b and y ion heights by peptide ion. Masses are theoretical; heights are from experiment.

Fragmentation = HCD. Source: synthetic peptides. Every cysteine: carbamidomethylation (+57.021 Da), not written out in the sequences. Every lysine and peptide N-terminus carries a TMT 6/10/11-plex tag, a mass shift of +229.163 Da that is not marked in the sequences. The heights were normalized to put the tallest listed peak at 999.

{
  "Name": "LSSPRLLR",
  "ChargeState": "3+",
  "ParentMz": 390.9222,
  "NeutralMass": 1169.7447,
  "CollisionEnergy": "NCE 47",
  "peak_list": [[175.119, 999, "y1"], [288.203, 210, "y2"], [327.724, 50, "y5 2+"], [343.254, 679, "b1"], [371.240, 20, "y6 2+"], [385.740, 160, "b5 2+"], [401.287, 280, "y3"], [414.756, 40, "y7 2+"], [430.286, 450, "b2"], [517.318, 220, "b3"]]
}

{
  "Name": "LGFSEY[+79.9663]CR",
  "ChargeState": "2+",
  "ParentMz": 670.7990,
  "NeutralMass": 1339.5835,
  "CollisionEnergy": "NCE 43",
  "peak_list": [[175.119, 999, "y1"], [335.150, 130, "y2"], [343.254, 360, "b1"], [400.276, 350, "b2"], [547.344, 310, "b3"], [578.179, 200, "y3"], [634.376, 270, "b4"], [707.222, 50, "y4"], [763.419, 360, "b5"], [794.254, 120, "y5"], [941.322, 50, "y6"], [998.344, 220, "y7"], [1006.448, 40, "b6"]]
}

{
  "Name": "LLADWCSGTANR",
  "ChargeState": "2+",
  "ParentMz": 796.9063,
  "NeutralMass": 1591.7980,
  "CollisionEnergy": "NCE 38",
  "peak_list": [[175.119, 340, "y1"], [289.162, 45, "y2"], [343.254, 999, "b1"], [360.199, 57, "y3"], [456.338, 545, "b2"], [461.247, 34, "y4"], [518.268, 68, "y5"], [527.375, 170, "b3"], [605.300, 79, "y6"], [642.402, 738, "b4"], [765.331, 79, "y7"], [828.482, 114, "b5"], [951.410, 636, "y8"], [988.512, 79, "b6"], [1066.437, 102, "y9"], [1075.544, 34, "b7"], [1132.566, 34, "b8"], [1137.474, 170, "y10"], [1250.558, 182, "y11"], [1418.694, 57, "b11"]]
}